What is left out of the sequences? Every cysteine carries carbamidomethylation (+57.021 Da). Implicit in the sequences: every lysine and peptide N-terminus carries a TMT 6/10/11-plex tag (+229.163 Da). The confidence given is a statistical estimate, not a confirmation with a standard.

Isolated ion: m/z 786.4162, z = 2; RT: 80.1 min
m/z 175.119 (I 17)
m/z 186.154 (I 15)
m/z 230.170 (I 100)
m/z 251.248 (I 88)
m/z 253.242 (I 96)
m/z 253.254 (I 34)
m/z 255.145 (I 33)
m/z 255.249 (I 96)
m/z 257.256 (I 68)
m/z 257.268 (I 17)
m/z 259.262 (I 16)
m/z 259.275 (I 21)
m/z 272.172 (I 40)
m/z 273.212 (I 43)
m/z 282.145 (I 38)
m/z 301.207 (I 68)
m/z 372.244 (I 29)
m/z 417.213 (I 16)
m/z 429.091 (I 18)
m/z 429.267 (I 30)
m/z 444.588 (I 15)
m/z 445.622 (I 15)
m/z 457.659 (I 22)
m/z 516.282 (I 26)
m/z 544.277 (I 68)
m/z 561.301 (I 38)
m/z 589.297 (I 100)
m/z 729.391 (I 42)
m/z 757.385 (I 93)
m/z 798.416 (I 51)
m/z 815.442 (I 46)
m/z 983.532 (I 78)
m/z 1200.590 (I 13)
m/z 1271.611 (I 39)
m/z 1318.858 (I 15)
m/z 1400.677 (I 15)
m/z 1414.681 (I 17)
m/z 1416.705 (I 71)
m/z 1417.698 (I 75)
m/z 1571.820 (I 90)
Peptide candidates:
#1 AAGCPAPPSYVPR	very strong, 99%
Modified residues: only the fixed ones | Molecular formula: C67[13C]4H111N18[15N]O19S | Monoisotopic mass: 1570.8129 Da | Precursor mass error: +3.2 ppm | Backbone bonds with an ion: 7 of 12 | Neutral mass: 1570.818 Da | Order not fixed by the main ion series: P5-A6, P7-V11
Assigned peaks: 175.119 (y1); 230.170 (cleaved tag); 255.145 (y2-NH3); 272.172 (y2); 273.212 (a1); 282.145 (internal PPS); 301.207 (b1); 372.244 (b2); 429.267 (b3); 544.277 (internal PPSYV); 561.301 (a4); 589.297 (b4); 729.391 (a6); 757.385 (b6); 798.416 (y7-NH3); 815.442 (y7); 983.532 (y9); 1200.590 (y11); 1271.611 (y12); 1571.820 (precursor)

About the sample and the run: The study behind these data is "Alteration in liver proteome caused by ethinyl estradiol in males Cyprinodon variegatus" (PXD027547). Sample: Cyprinodon variegatus. Conditions of this sample: run type: fraction series; material: liver; sex: male; TMT mix: 5 ethinyl estradiol 100 ng/L pools and 5 solvent control (DMSO) pools; time: 7 days exposure. The protein sample was treated with trypsin for digestion. The mass spectrometer used for acquisition was LTQ Orbitrap Elite.